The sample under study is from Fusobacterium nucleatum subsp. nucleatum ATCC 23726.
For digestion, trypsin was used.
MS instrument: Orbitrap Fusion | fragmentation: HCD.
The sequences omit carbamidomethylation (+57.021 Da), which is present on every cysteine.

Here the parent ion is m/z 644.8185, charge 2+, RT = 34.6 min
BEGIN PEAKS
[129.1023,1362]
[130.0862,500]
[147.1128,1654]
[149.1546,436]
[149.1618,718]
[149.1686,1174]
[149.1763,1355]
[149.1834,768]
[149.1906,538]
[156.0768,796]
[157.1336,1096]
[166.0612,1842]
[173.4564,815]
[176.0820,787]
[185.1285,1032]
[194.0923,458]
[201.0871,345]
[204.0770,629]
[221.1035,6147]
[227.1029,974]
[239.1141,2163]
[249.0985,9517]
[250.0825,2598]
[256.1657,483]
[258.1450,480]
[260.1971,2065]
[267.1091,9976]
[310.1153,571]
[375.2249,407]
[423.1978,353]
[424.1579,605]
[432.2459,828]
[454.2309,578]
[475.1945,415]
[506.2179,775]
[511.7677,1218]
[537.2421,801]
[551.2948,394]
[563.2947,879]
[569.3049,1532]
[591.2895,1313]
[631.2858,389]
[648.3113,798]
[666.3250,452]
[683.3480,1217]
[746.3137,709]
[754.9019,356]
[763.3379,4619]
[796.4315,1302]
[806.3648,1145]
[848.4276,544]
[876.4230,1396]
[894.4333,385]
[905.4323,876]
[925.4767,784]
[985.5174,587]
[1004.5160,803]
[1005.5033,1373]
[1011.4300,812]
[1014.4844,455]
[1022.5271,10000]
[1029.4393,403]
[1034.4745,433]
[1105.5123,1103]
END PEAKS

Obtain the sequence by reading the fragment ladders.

Since the precursor at m/z 644.8185 has charge 2+, its neutral mass is 1287.622 Da.

The y series is read from the C-terminus and starts from water plus a proton (19.018):
y1 147.1128: +128.0950 = K
y2 260.1971: +113.0843 = L/I
y3 375.2249: +115.0278 = D
y4 432.2459: +57.0210 = G
y5 569.3049: +137.0590 = H
y6 683.3480: +114.0431 = N
y7 796.4315: +113.0835 = L/I
y8 925.4767: +129.0452 = E
y9 1022.5271: +97.0504 = P
MH+ - last y ion: 266.10 = a mass that would fit E + H

We read the b series from the N-terminus, starting from a proton (1.007):
b2 267.1091: +266.1018 = a mass that would fit E + H
b ion 1029.4393: +762.3302 = residues not identified by this step
Difference between MH+ less water and the last b ion: 241.18 = a mass that would fit K + L/I

Sequence with mass gaps: [gap 266.1018]PELNHGDLK. L = Leu or Ile.

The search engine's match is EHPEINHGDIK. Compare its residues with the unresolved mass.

266.1018: EH, 266.102 by calculation
Its calculated mass is 1287.621 Da, and the precursor gives 1287.622.

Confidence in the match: very high
Peak labels:
1022.5271,y(9)
267.1091,b(2)
249.0985,b(2)-H2O
239.1141,a(2)
260.1971,y(2)
147.1128,y(1)
569.3049,y(5)
1005.5033,y(9)-NH3
129.1023,y(1)-H2O
591.2895,internal-PEINH
796.4315,y(7)
511.7677,y(9)^2+
683.3480,y(6)
227.1029,internal-PE
432.2459,y(4)
1011.4300,b(9)-H2O
1004.5160,y(9)-H2O
648.3113,internal-PEINHG
925.4767,y(8)
506.2179,b(9)-H2O^2+
424.1579,internal-NHGD
454.2309,y(8)-H2O^2+
310.1153,internal-HGD
130.0862,y(1)-NH3
666.3250,y(6)-NH3
475.1945,b(4)-H2O
375.2249,y(3)
1029.4393,b(9)
551.2948,y(5)-H2O
423.1978,internal-HGDI